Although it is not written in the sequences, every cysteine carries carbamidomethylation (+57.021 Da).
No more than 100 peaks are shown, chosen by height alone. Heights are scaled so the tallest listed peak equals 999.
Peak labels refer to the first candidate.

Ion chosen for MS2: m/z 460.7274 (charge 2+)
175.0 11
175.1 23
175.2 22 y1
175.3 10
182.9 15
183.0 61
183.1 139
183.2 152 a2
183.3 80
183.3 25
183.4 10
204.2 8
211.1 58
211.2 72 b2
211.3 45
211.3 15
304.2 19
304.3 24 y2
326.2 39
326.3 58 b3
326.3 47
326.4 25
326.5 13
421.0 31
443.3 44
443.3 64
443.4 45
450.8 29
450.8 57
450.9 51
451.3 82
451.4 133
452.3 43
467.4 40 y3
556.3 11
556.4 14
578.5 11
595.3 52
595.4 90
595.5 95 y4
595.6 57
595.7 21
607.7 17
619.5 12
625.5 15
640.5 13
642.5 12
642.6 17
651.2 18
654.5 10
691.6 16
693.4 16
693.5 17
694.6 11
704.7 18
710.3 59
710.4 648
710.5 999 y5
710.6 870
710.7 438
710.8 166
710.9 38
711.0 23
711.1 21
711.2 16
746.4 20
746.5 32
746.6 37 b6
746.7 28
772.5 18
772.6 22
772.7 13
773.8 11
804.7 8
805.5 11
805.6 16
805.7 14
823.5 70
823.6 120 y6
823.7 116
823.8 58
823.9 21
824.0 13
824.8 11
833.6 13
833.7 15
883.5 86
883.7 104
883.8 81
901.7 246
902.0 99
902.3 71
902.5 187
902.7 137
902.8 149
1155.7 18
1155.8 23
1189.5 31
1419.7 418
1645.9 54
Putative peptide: PIDQYER [good, 85%]; or other [speculative, 15%]
Modified residues: none
Chemical formula: C40H61N11O14
Monoisotopic mass: 919.4399 Da
Mass error: +0.3 ppm
Backbone bonds with an ion: 6 of 6

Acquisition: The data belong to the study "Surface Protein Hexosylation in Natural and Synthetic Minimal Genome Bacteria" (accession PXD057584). The study covers Mycoplasmoides genitalium G37 and Mycoplasma mycoides subsp. capri str. GM12. The sample: strain: JCVI-Syn3A; material: membrane-enriched cell fraction; genotype: synthetic minimal genome; medium: SP4 medium with 3 mg/mL maltose; time: stationary phase; extract: trypsin/Lys-C digest, C18 cleanup. Cleavage enzyme: trypsin. Measurements were performed with LTQ Orbitrap Velos Pro as the instrument. Low-resolution MS/MS; allow 0.5 m/z on fragment masses.